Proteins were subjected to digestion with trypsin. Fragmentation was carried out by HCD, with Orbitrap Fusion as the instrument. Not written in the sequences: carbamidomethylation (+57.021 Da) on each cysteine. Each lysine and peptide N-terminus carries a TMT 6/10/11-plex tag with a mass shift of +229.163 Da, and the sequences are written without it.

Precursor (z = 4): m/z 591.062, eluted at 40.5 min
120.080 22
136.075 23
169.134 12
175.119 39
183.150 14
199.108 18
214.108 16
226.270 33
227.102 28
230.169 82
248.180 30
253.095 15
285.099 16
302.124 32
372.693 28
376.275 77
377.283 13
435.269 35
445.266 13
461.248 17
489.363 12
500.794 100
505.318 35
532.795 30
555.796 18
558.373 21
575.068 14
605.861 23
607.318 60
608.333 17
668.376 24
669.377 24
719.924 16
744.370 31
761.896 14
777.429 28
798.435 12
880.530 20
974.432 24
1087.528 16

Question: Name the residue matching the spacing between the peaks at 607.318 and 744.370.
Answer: Taking the difference yields 137.052, in agreement with histidine (H), residue mass 137.059.

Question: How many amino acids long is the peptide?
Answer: Residue count: 17.

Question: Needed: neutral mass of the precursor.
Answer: 2360.219 Da, obtained as 4 × (m/z − 1.00728).

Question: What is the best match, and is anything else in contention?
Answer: AGSM[Oxidation]KDPLLDDHGDFIR
Assignment confidence: 99%

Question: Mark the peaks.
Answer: 120.080: immonium F | 175.119: y1 | 230.169: tag ion | 372.693: y6^2 | 435.269: y3 | 445.266: b3 | 532.795: b6^2 | 607.318: y5 | 744.370: y6 | 974.432: y8 | 1087.528: y9

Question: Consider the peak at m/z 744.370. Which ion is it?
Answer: What appears at m/z 744.370 is y6, namely the last 6 residues (HGDFIR), charge 1+.

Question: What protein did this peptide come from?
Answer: Unconventional myosin-VI (MYO6, Q9UM54), residues 303 to 319.